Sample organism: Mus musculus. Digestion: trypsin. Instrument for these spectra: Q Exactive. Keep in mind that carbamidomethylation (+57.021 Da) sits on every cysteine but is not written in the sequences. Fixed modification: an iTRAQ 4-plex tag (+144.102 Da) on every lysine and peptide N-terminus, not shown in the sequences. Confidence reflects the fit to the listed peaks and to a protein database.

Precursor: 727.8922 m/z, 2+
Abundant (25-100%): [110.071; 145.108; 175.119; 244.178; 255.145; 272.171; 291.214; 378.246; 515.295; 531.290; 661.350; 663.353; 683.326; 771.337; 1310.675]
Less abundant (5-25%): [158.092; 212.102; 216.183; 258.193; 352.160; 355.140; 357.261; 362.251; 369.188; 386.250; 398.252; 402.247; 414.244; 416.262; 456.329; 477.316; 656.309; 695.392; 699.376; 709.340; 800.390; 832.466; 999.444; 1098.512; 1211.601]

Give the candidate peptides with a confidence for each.
VLVLDDTNHER
Match confidence: 99%

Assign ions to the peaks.
y1 = 175.119, y5 = 656.309, y6 = 771.337, y8 = 999.444, y9 = 1098.512, y10 = 1211.601, b1 = 244.178, b2 = 357.261, b3 = 456.329, y1-NH3 = 158.092, a1 = 216.183, immonium H = 110.071, intact tag = 145.108